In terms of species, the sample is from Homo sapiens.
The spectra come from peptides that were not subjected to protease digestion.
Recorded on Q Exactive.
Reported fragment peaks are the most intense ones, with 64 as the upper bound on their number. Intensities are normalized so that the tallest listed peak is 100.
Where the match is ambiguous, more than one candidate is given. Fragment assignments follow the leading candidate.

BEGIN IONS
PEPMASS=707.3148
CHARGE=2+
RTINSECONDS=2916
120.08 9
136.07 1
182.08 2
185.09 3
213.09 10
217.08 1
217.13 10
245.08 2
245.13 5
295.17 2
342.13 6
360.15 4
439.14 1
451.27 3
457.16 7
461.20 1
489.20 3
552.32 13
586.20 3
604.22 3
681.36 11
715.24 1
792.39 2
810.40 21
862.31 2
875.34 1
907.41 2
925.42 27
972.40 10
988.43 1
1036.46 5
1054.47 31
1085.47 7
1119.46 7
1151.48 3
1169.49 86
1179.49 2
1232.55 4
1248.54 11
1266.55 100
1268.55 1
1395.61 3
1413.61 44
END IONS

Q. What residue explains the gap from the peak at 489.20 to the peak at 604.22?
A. The interval measures 115.02 and matches aspartate (D), residue mass 115.03.

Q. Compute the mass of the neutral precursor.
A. The value is 1412.615 Da, the product of (m/z − 1.00728) and 2.

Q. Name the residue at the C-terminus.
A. Tyrosine, Y.

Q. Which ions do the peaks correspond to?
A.
182.08	y1 +Y
295.17	y2 +L
451.27	y3 +R
552.32	y4 +T
681.36	y5 +E
810.40	y6 +E
925.42	y7 +D
1054.47	y8 +E
1169.49	y9 +D
1266.55	y10 +P
245.13	b2 +FP
360.15	b3 +D
489.20	b4 +E
604.22	b5 +D
862.31	b7 +EE
1119.46	b9 +TR
1232.55	b10 +L
792.39	y6-H2O
907.41	y7-H2O
1036.46	y8-H2O
1151.48	y9-H2O
1248.54	y10-H2O
217.13	a2
461.20	a4
1413.61	precursor
185.09	int PD-CO
213.09	int PD
217.08	int DE-CO
245.08	int DE
342.13	int PDE
457.16	int PDED
586.20	int PDEDE
715.24	int PDEDEE
136.07	immonium Y

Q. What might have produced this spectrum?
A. FPDEDEETRLY (confidence 99%)

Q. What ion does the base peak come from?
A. m/z 1266.55 corresponds to y10, i.e. the last 10 residues (PDEDEETRLY), charge 1+.